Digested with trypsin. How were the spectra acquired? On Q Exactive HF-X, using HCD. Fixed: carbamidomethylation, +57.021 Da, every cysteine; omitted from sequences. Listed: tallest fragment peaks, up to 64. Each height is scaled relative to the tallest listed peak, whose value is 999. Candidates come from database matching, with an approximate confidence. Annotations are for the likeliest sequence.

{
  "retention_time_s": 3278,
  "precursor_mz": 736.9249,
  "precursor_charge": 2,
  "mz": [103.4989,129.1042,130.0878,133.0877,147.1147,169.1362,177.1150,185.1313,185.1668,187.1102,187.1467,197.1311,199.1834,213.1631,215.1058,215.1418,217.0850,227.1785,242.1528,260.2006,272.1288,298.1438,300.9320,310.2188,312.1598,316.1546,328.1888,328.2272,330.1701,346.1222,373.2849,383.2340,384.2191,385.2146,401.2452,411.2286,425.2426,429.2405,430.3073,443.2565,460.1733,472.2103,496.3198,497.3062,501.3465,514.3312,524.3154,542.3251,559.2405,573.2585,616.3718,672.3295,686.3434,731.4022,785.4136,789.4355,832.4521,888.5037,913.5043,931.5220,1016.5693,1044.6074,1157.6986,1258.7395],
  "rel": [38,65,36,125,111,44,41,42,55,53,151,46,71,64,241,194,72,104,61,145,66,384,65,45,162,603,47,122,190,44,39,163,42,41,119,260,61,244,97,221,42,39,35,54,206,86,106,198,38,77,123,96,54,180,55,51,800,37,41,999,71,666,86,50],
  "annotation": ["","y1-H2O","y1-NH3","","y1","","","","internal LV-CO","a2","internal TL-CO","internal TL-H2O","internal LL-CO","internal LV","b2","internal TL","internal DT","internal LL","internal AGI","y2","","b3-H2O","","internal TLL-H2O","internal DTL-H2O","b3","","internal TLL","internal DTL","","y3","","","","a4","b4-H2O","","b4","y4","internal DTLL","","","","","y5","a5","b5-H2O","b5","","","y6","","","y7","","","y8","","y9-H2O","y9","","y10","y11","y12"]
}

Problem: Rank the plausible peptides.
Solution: VDTLLVTDDAGILK
Probability correct: 99%
Other contenders: nothing close

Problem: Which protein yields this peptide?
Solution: Quaternary amine transport ATP-binding protein (MX635_04485, A0AAW8RDE6, Carnobacterium divergens), residues 280 to 293; the same sequence is also encoded elsewhere (other genes: 1).

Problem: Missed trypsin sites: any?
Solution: None present.

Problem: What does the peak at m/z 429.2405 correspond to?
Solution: m/z 429.2405 corresponds to b4, i.e. the first 4 residues (VDTL), charge 1+.